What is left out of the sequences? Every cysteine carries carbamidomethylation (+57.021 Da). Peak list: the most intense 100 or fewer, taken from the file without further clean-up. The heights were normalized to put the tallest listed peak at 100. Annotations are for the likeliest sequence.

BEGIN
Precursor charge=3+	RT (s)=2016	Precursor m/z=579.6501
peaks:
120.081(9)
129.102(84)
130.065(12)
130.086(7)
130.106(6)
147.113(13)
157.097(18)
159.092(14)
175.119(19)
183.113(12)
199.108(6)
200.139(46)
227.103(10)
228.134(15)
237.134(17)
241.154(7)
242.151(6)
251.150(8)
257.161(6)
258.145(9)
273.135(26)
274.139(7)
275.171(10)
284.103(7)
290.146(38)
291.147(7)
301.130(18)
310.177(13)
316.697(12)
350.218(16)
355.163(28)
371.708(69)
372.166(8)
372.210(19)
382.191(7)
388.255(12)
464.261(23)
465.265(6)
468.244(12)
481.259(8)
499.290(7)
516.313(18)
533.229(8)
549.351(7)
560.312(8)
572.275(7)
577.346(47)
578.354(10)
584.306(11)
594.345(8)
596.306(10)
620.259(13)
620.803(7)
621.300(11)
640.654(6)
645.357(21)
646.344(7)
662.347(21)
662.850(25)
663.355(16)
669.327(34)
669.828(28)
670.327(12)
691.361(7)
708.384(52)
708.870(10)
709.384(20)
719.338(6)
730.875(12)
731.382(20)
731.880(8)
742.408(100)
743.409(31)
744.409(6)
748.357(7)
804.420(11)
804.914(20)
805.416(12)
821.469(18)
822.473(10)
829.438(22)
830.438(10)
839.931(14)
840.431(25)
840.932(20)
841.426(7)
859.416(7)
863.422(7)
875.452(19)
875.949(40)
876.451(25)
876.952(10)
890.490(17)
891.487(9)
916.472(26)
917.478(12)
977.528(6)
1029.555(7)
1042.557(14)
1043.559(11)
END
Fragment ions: 129.10 [y1-H2O], 130.09 [y1-NH3], 130.11 [y1-H2O 13C], 147.11 [y1], 199.11 [PE-CO internal], 200.14 [a2], 227.10 [PE internal], 228.13 [b2], 237.13 [VH internal], 242.15 [QI internal], 251.15 [HL internal], 257.16 [y2-H2O], 258.15 [y2-NH3], 275.17 [y2], 310.18 [b3-NH3], 350.22 [IVH internal], 355.16 [PEQ internal], 371.71 [y6^2+], 372.21 [y6^2+ 13C], 382.19 [HLM internal], 388.26 [y3], 464.26 [b4], 465.27 [b4 13C], 468.24 [PEQI internal], 481.26 [VHLM internal], 499.29 [y4-NH3], 516.31 [y4], 549.35 [a5], 577.35 [b5], 578.35 [b5 13C], 596.31 [PEQIQ internal], 645.36 [y5], 691.36 [b6-NH3], 708.38 [b6], 709.38 [b6 13C], 742.41 [y6], 743.41 [y6 13C], 744.41 [y6 13C2], 821.47 [b7], 822.47 [b7 13C], 829.44 [y7], 830.44 [y7 13C], 890.49 [b8-H2O], 891.49 [b8-H2O 13C], 916.47 [y8], 917.48 [y8 13C], 977.53 [b9-H2O], 1029.56 [y9]
Call: NIVHLMLSSPEQIQK
P(correct): 0.99
Modifications: none; Calculated monoisotopic mass: 1735.9291 Da; Share of listed intensity explained: 56%; Cleavages seen: 12 of 14; Protein match: Exportin-2 (CSE1L, P55060); Position in protein: 95-109; Observed mass: 1735.928 Da; Order not fixed by the main ion series: N1-I2, V3-H4

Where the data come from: In terms of species, the sample is from Homo sapiens. Sample conditions: run type: fraction series; strain: Hep3B; material: cells; health: hepatocellular carcinoma; method: Q Exactive, data-dependent LC-MS/MS; fraction: fraction 16. Fragmentation type: HCD.